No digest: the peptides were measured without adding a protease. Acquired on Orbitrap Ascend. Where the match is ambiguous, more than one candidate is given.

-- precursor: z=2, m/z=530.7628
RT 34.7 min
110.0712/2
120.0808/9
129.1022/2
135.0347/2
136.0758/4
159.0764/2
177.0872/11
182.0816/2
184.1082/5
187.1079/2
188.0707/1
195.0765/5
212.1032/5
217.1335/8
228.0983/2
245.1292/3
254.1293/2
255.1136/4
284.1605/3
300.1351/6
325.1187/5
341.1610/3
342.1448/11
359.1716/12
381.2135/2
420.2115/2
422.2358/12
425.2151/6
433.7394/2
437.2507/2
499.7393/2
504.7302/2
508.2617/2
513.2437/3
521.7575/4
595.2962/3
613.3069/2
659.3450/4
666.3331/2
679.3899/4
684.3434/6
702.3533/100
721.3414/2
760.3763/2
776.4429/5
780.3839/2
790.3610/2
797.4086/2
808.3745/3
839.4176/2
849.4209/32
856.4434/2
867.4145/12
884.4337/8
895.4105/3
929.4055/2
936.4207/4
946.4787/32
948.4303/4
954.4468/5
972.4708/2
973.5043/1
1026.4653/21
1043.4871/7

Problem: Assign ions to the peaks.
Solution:
177.09	y2
702.35	y8
849.42	y9
425.22	y9++
946.48	y10
212.10	b2
359.17	b3
797.41	b8
884.43	b9
159.08	y2-H2O
684.34	y8-H2O
195.08	b2-NH3
341.16	b3-H2O
342.14	b3-NH3
595.30	b5-NH3
780.38	b8-NH3
867.41	b9-NH3
954.45	b10-NH3
184.11	a2
856.44	a9
521.76	prec-H2O++
217.13	int PF-CO
245.13	int PF
120.08	immonium F

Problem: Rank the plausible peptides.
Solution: NPFPRGAGSSA, firm, 98%

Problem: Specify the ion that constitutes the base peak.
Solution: Ion y8 is the peak at m/z 702.3533: the last 8 residues (PRGAGSSA), charge 1+.

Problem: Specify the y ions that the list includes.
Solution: y2, y8, y9 and y10.

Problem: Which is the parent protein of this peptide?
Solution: Decreased expression in renal and prostate cancer protein (DERPC, P0CG12), residues 360 to 370.